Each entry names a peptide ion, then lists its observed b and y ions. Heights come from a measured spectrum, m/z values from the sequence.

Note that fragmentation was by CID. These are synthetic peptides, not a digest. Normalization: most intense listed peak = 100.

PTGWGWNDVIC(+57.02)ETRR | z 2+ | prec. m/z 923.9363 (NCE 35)
331.220 | 2 <y2>; 432.268 | 8 <y3>; 442.208 | 3 <b4>; 467.250 | 5 <y7²⁺>; 499.230 | 5 <b5>; 524.764 | 1 <y8²⁺>; 561.310 | 2 <y4>; 581.785 | 1 <y9²⁺>; 674.825 | 3 <y10²⁺>; 685.309 | 11 <b6>;
703.336 | 6 <y11²⁺>; 721.341 | 4 <y5>; 796.375 | 12 <y12²⁺>; 799.352 | 14 <b7>; 824.886 | 15 <y13²⁺>; 834.425 | 7 <y6>; 836.880 | 6 <b14²⁺>; 875.410 | 14 <y14²⁺>; 914.379 | 100 <b8>; 933.493 | 17 <y7>;
1013.448 | 6 <b9>; 1048.520 | 2 <y8>; 1126.532 | 3 <b10>; 1162.563 | 1 <y9>; 1286.562 | 1 <b11>; 1348.643 | 1 <y10>; 1405.664 | 1 <y11>; 1415.605 | 7 <b12>; 1516.653 | 1 <b13>; 1672.754 | 13 <b14>

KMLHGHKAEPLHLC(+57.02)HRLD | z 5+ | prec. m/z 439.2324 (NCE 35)
134.045 | 3 <y1>; 187.117 | 1 <b3²⁺>; 202.119 | 1 <y3²⁺>; 234.111 | 3 <y5³⁺>; 235.460 | 2 <b6³⁺>; 247.129 | 16 <y2>; 255.646 | 6 <b4²⁺>; 260.143 | 1 <b2>; 270.648 | 7 <y4²⁺>; 271.806 | 3 <y6³⁺>;
278.159 | 5 <b7³⁺>; 284.157 | 3 <b5²⁺>; 301.838 | 2 <b8³⁺>; 317.492 | 8 <y7³⁺>; 344.852 | 19 <b9³⁺>; 350.663 | 13 <y5²⁺>; 352.687 | 11 <b6²⁺>; 355.187 | 3 <y8³⁺>; 373.227 | 9 <b3>; 377.203 | 5 <b10³⁺>;
387.538 | 81 <y9³⁺>; 403.230 | 31 <y3>; 407.205 | 100 <y6²⁺>; 416.734 | 24 <b7²⁺>; 430.552 | 17 <y10³⁺>; 475.735 | 59 <y7²⁺>; 496.930 | 24 <y12³⁺>; 498.278 | 7 <b13³⁺>; 510.286 | 8 <b4>; 532.277 | 16 <y8²⁺>;
540.289 | 41 <y4>; 542.616 | 42 <y13³⁺>; 551.622 | 3 <b14³⁺>; 565.300 | 4 <b10²⁺>; 567.307 | 3 <b5>; 580.803 | 87 <y9²⁺>; 597.308 | 2 <b15³⁺>; 607.309 | 61 <y15³⁺>; 621.842 | 7 <b11²⁺>; 645.325 | 33 <y10²⁺>;
649.342 | 2 <b16³⁺>; 680.843 | 31 <y11²⁺>; 687.037 | 5 <b17³⁺>; 688.684 | 3 <y17³⁺>; 690.372 | 1 <b12²⁺>; 700.320 | 22 <y5>; 704.366 | 3 <b6>; 744.891 | 11 <y12²⁺>; 813.404 | 12 <y6>; 813.420 | 12 <y13²⁺>;
841.931 | 1 <y14²⁺>; 895.459 | 1 <b15²⁺>; 903.498 | 1 <b8>; 910.460 | 1 <y15²⁺>; 950.463 | 2 <y7>; 973.509 | 1 <b16²⁺>; 1032.523 | 1 <y17²⁺>; 1032.541 | 1 <b9>; 1063.547 | 1 <y8>; 1160.599 | 1 <y9>;
1360.679 | 1 <y11>

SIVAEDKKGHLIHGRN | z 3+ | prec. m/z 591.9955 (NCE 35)
201.123 | 12 <b2>; 242.125 | 4 <y4²⁺>; 289.162 | 1 <y2>; 300.192 | 8 <b3>; 346.183 | 5 <y3>; 355.209 | 4 <y6²⁺>; 371.229 | 5 <b4>; 372.200 | 3 <b7²⁺>; 423.738 | 5 <y7²⁺>; 436.248 | 2 <b8²⁺>;
452.249 | 10 <y8²⁺>; 464.759 | 2 <b9²⁺>; 483.242 | 24 <y4>; 500.271 | 21 <b5>; 516.297 | 13 <y9²⁺>; 533.288 | 13 <b10²⁺>; 580.344 | 40 <y10²⁺>; 589.830 | 1 <b11²⁺>; 596.326 | 2 <y5>; 615.298 | 6 <b6>;
637.857 | 22 <y11²⁺>; 646.372 | 17 <b12²⁺>; 702.379 | 25 <y12²⁺>; 709.410 | 8 <y6>; 714.902 | 14 <b13²⁺>; 737.897 | 75 <y13²⁺>; 743.393 | 6 <b7>; 743.412 | 6 <b14²⁺>; 787.432 | 100 <y14²⁺>; 821.463 | 19 <b15²⁺>;
846.469 | 3 <y7>; 871.488 | 3 <b8>; 903.491 | 3 <y8>; 928.510 | 1 <b9>; 1031.586 | 1 <y9>; 1065.569 | 1 <b10>

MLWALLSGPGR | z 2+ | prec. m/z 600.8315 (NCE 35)
175.119 | 1 <y1>; 232.140 | 1 <y2>; 237.127 | 1 <y5²⁺>; 245.132 | 2 <b2>; 329.193 | 6 <y3>; 350.211 | 1 <y7²⁺>; 385.730 | 1 <y8²⁺>; 386.215 | 100 <y4>; 431.211 | 4 <b3>; 473.247 | 52 <y5>;
478.769 | 15 <y9²⁺>; 502.248 | 9 <b4>; 535.311 | 1 <y10²⁺>; 586.331 | 22 <y6>; 615.332 | 13 <b5>; 699.415 | 12 <y7>; 728.416 | 39 <b6>; 770.452 | 11 <y8>; 815.448 | 75 <b7>; 872.470 | 4 <b8>;
956.531 | 10 <y9>; 969.523 | 1 <b9>; 1026.544 | 1 <b10>; 1069.615 | 1 <y10>

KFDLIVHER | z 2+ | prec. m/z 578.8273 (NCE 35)
175.119 | 8 <y1>; 270.648 | 1 <y4²⁺>; 276.171 | 11 <b2>; 304.162 | 13 <y2>; 309.186 | 1 <b5²⁺>; 327.190 | 1 <y5²⁺>; 383.732 | 9 <y6²⁺>; 391.198 | 27 <b3>; 427.250 | 1 <b7²⁺>; 441.220 | 59 <y3>;
441.246 | 59 <y7²⁺>; 491.771 | 2 <b8²⁺>; 504.282 | 15 <b4>; 514.780 | 75 <y8²⁺>; 540.289 | 100 <y4>; 617.366 | 25 <b5>; 653.373 | 71 <y5>; 716.434 | 18 <b6>; 766.457 | 71 <y6>; 853.493 | 10 <b7>;
881.484 | 95 <y7>; 982.536 | 18 <b8>; 1028.552 | 83 <y8>

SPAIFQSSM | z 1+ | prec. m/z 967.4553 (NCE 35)
324.122 | 6 <y3>; 369.213 | 27 <b4>; 452.181 | 18 <y4>; 516.282 | 57 <b5>; 599.249 | 71 <y5>; 644.340 | 100 <b6>; 712.333 | 20 <y6>; 731.372 | 70 <b7>; 783.371 | 28 <y7>; 818.404 | 52 <b8>;
880.423 | 5 <y8>

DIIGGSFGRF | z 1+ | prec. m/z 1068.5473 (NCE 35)
322.187 | 1 <y2>; 342.202 | 1 <b3>; 379.209 | 1 <y3>; 399.224 | 1 <b4>; 456.245 | 1 <b5>; 526.277 | 2 <y4>; 543.277 | 1 <b6>; 613.309 | 2 <y5>; 670.331 | 3 <y6>; 690.346 | 1 <b7>;
727.352 | 2 <y7>; 747.367 | 1 <b8>; 840.436 | 4 <y8>; 903.468 | 20 <b9>; 953.520 | 100 <y9>

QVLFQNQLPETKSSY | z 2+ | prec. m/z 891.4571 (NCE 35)
269.113 | 1 <y2>; 341.218 | 3 <b3>; 356.145 | 2 <y3>; 406.195 | 1 <y7²⁺>; 484.240 | 7 <y4>; 488.287 | 2 <b4>; 585.288 | 12 <y5>; 616.345 | 3 <b5>; 714.330 | 5 <y6>; 721.352 | 4 <y12²⁺>;
730.388 | 4 <b6>; 757.404 | 7 <b13²⁺>; 777.894 | 9 <y13²⁺>; 800.920 | 11 <b14²⁺>; 811.383 | 100 <y7>; 827.428 | 4 <y14²⁺>; 858.447 | 5 <b7>; 924.467 | 12 <y8>; 971.531 | 27 <b8>; 1052.526 | 4 <y9>;
1068.584 | 2 <b9>; 1166.569 | 9 <y10>; 1197.626 | 5 <b10>; 1294.627 | 5 <y11>; 1298.674 | 3 <b11>; 1426.769 | 1 <b12>; 1441.696 | 6 <y12>; 1513.801 | 1 <b13>; 1554.780 | 6 <y13>; 1653.848 | 1 <y14>

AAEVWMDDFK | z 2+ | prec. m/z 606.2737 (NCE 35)
272.124 | 19 <b3>; 294.181 | 6 <y2>; 328.141 | 1 <y5²⁺>; 371.193 | 27 <b4>; 409.208 | 9 <y3>; 421.181 | 4 <y6²⁺>; 470.715 | 1 <y7²⁺>; 524.235 | 18 <y4>; 535.237 | 20 <y8²⁺>; 557.272 | 22 <b5>;
570.755 | 2 <y9²⁺>; 655.276 | 36 <y5>; 688.312 | 14 <b6>; 803.339 | 6 <b7>; 841.355 | 100 <y6>; 918.366 | 9 <b8>; 940.423 | 37 <y7>; 1065.435 | 5 <b9>; 1069.466 | 14 <y8>; 1140.503 | 1 <y9>

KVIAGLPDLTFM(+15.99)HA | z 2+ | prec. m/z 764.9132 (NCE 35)
227.114 | 2 <y2>; 228.171 | 1 <b2>; 340.229 | 1 <b7²⁺>; 341.255 | 5 <b3>; 374.149 | 3 <y3>; 412.292 | 6 <b4>; 454.284 | 2 <b9²⁺>; 469.313 | 5 <b5>; 474.218 | 1 <y8²⁺>; 521.218 | 5 <y4>;
559.271 | 1 <y10²⁺>; 578.342 | 1 <b11²⁺>; 582.397 | 50 <b6>; 594.790 | 2 <y11²⁺>; 622.265 | 6 <y5>; 651.332 | 3 <y12²⁺>; 679.450 | 2 <b7>; 700.866 | 3 <y13²⁺>; 720.389 | 100 <b13²⁺>; 735.349 | 16 <y6>;
794.477 | 13 <b8>; 850.376 | 1 <y7>; 907.561 | 6 <b9>; 947.429 | 79 <y8>; 1008.609 | 5 <b10>; 1060.513 | 6 <y9>; 1117.535 | 17 <y10>; 1155.677 | 4 <b11>; 1188.572 | 16 <y11>; 1301.656 | 13 <y12>;
1302.713 | 18 <b12>; 1400.724 | 4 <y13>

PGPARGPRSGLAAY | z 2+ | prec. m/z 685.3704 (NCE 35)
252.134 | 2 <b3>; 253.118 | 7 <y2>; 317.177 | 1 <b7²⁺>; 323.171 | 8 <b4>; 324.155 | 3 <y3>; 369.201 | 1 <y7²⁺>; 395.228 | 12 <b8²⁺>; 417.727 | 1 <y8²⁺>; 437.239 | 15 <y4>; 438.744 | 9 <b9²⁺>;
446.238 | 1 <y9²⁺>; 467.254 | 10 <b10²⁺>; 479.272 | 41 <b5>; 494.261 | 6 <y5>; 523.796 | 12 <b11²⁺>; 524.288 | 10 <y10²⁺>; 559.315 | 33 <b12²⁺>; 559.807 | 23 <y11²⁺>; 581.293 | 21 <y6>; 594.833 | 78 <b13²⁺>;
608.333 | 18 <y12²⁺>; 633.347 | 3 <b7>; 636.844 | 23 <y13²⁺>; 737.394 | 2 <y7>; 789.448 | 9 <b8>; 834.447 | 25 <y8>; 876.480 | 2 <b9>; 891.468 | 100 <y9>; 933.501 | 2 <b10>; 1046.585 | 1 <b11>;
1047.569 | 2 <y10>; 1117.623 | 1 <b12>; 1118.607 | 3 <y11>; 1188.660 | 1 <b13>; 1215.659 | 1 <y12>; 1272.681 | 1 <y13>

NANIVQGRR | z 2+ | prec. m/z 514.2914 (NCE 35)
175.119 | 76 <y1>; 186.087 | 69 <b2>; 300.130 | 74 <b3>; 308.188 | 10 <y5²⁺>; 331.220 | 4 <y2>; 364.730 | 27 <y6²⁺>; 388.242 | 22 <y3>; 413.214 | 100 <b4>; 421.751 | 53 <y7²⁺>; 427.236 | 10 <b8²⁺>;
457.270 | 66 <y8²⁺>; 615.369 | 47 <y5>; 640.341 | 12 <b6>; 697.363 | 6 <b7>; 728.453 | 18 <y6>; 842.495 | 10 <y7>; 853.464 | 95 <b8>; 913.533 | 2 <y8>

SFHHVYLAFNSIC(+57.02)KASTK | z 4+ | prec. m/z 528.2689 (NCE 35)
168.100 | 1 <y3²⁺>; 170.413 | 1 <b4³⁺>; 178.780 | 1 <y5³⁺>; 203.436 | 3 <b5³⁺>; 232.123 | 1 <y6³⁺>; 235.108 | 18 <b2>; 248.160 | 2 <y2>; 255.116 | 3 <b4²⁺>; 257.791 | 4 <b6³⁺>; 295.485 | 1 <b7³⁺>;
304.651 | 8 <b5²⁺>; 319.164 | 1 <b8³⁺>; 335.193 | 4 <y3>; 347.681 | 4 <y6²⁺>; 368.187 | 2 <b9³⁺>; 372.167 | 16 <b3>; 386.182 | 28 <b6²⁺>; 404.223 | 2 <y7²⁺>; 406.201 | 5 <b10³⁺>; 406.230 | 5 <y4>;
409.545 | 6 <y11³⁺>; 435.212 | 5 <b11³⁺>; 442.724 | 55 <b7²⁺>; 447.739 | 8 <y8²⁺>; 472.907 | 7 <b12³⁺>; 478.243 | 17 <b8²⁺>; 501.594 | 15 <y13³⁺>; 504.761 | 32 <y9²⁺>; 509.226 | 46 <b4>; 534.325 | 2 <y5>;
534.617 | 2 <y14³⁺>; 551.777 | 5 <b9²⁺>; 578.295 | 36 <y10²⁺>; 580.303 | 10 <y15³⁺>; 608.294 | 17 <b5>; 613.814 | 85 <y11²⁺>; 621.638 | 6 <b16³⁺>; 625.989 | 100 <y16³⁺>; 652.315 | 24 <b11²⁺>; 655.321 | 8 <b17³⁺>;
670.356 | 98 <y12²⁺>; 675.012 | 15 <y17³⁺>; 694.355 | 20 <y6>; 708.857 | 8 <b12²⁺>; 751.887 | 30 <y13²⁺>; 771.357 | 15 <b6>; 788.872 | 1 <b13²⁺>; 801.421 | 4 <y14²⁺>; 807.439 | 3 <y7>; 852.919 | 1 <b14²⁺>;
884.441 | 6 <b7>; 888.438 | 3 <b15²⁺>; 894.471 | 1 <y8>; 955.478 | 7 <b8>; 1008.514 | 1 <y9>; 1226.620 | 1 <y11>; 1339.704 | 1 <y12>

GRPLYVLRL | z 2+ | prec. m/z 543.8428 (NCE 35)
214.130 | 21 <b2>; 250.681 | 1 <y4²⁺>; 288.203 | 2 <y2>; 294.169 | 1 <b5²⁺>; 311.183 | 1 <b3>; 332.213 | 1 <y5²⁺>; 343.703 | 1 <b6²⁺>; 388.755 | 1 <y6²⁺>; 400.245 | 2 <b7²⁺>; 401.287 | 4 <y3>;
424.267 | 2 <b4>; 437.281 | 18 <y7²⁺>; 478.295 | 32 <b8²⁺>; 500.355 | 8 <y4>; 515.332 | 4 <y8²⁺>; 587.330 | 6 <b5>; 663.419 | 17 <y5>; 686.398 | 12 <b6>; 776.503 | 3 <y6>; 799.482 | 13 <b7>;
873.556 | 100 <y7>; 955.584 | 1 <b8>